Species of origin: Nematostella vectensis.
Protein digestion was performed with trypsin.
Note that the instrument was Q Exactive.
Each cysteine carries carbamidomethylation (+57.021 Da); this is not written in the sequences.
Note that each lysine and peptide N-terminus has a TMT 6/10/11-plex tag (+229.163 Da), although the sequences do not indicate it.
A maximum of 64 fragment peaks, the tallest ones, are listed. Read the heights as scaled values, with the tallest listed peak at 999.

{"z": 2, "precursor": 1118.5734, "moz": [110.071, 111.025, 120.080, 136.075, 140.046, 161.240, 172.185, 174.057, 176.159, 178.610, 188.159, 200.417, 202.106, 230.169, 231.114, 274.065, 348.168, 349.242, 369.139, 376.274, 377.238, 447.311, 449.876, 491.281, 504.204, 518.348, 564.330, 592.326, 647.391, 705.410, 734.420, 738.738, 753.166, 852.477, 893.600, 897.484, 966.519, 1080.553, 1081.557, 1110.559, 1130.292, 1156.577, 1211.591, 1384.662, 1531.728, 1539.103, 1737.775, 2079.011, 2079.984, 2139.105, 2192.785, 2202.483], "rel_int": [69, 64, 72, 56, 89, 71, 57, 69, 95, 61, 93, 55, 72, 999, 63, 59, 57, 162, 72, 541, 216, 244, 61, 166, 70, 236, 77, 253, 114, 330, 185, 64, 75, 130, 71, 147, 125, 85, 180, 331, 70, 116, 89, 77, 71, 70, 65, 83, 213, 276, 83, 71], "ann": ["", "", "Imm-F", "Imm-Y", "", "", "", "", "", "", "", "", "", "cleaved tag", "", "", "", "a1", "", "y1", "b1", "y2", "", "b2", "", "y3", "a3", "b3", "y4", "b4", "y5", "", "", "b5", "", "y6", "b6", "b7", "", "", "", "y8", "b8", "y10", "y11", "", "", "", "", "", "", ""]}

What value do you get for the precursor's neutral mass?
2235.132 Da, found by subtracting 1.00728 from the m/z and multiplying the difference by 2.

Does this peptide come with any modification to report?
The answer is no.

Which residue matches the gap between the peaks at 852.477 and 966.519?
With a residue mass of 114.043, asparagine (N) matches the gap of 114.042.

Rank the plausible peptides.
FNTLFNNMQYSEAAK
Confidence in the match: 99%